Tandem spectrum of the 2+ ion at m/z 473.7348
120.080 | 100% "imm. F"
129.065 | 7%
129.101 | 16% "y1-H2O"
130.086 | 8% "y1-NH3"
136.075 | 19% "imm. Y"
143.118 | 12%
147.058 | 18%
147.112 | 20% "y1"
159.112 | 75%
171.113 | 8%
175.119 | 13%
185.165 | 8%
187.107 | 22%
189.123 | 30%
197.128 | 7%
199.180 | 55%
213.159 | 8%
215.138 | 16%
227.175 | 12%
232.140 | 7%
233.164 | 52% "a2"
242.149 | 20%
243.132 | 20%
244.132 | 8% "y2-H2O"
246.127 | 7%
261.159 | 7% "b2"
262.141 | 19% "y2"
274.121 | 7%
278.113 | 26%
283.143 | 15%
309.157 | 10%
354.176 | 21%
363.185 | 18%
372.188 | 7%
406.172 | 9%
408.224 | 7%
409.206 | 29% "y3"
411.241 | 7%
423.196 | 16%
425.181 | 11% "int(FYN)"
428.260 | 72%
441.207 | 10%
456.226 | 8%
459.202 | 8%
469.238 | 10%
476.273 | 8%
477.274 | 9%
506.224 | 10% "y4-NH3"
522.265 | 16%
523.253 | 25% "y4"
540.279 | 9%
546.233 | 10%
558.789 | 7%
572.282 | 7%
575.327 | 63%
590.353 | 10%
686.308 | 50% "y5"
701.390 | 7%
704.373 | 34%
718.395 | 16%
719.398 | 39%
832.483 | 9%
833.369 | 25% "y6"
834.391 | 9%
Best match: LFYNFDK - 0.99
Molecular formula: C47H63N9O12
Explained intensity: 32%
Cleavages seen: 6 of 6
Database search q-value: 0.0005
Protein: DNA mismatch repair protein Msh6 (MSH6, P52701)
Organism: Homo sapiens
Order not shown by the fragments: none

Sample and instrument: organism=Homo sapiens. The study looks for interaction partners that may mediate oncogenesis driven by the FGFR3-TACC3 fusion in lung cancer. FLAG immunoprecipitates from A549 cells expressing FGFR3 or one of two FGFR3-TACC3 fusion variants (FTS, FTL) were analysed by label-free quantitative proteomics. Experimental condition: strain: A549; material: cell lysate immunoprecipitate; genotype: FGFR3 overexpression; extract: anti-FLAG immunoprecipitation. Enzymatic digestion was performed using trypsin. The measurements used Orbitrap Exploris 480 as the mass spectrometer and HCD for fragmentation.